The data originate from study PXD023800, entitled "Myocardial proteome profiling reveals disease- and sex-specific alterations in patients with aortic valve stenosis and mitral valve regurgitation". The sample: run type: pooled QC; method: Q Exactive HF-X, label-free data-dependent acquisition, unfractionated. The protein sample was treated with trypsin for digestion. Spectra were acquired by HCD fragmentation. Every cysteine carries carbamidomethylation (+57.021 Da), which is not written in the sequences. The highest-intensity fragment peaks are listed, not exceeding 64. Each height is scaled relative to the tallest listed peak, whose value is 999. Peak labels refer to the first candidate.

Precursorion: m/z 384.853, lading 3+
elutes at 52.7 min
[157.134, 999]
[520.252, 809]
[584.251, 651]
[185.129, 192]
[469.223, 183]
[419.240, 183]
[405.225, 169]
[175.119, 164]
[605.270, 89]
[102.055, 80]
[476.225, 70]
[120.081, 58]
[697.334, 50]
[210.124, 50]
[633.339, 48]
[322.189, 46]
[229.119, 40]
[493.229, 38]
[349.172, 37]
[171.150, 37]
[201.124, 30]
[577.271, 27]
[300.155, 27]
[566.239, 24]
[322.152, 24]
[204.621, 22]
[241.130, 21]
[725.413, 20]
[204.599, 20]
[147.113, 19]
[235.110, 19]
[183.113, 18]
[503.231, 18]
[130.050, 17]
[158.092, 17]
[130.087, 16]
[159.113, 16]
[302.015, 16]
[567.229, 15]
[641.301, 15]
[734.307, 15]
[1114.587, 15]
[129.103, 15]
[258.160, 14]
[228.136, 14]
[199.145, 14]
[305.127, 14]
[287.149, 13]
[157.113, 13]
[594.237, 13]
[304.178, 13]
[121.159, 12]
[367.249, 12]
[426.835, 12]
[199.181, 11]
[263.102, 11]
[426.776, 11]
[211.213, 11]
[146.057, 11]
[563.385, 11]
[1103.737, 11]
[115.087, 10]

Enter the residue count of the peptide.
9 residues.

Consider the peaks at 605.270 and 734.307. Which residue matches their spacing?
A gap of 129.037 fits glutamate (E), residue mass 129.043.

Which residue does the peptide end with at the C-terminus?
R = arginine.

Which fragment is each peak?
175.119 y1 | 322.189 y2 | 419.240 y3 | 210.124 y3^2+ | 304.178 b2 | 476.225 b4 | 605.270 b5 | 734.307 b6 | 158.092 y1-NH3 | 287.149 b2-NH3 | 577.271 a5 | 102.055 immonium E | 120.081 immonium F

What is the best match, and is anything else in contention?
FRGDEEPFR (99%)

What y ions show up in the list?
y1, y2 and y3.

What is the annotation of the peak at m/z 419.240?
m/z 419.240: y3, the last 3 residues (PFR), charge 1+.

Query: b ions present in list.
b2, b4, b5 and b6.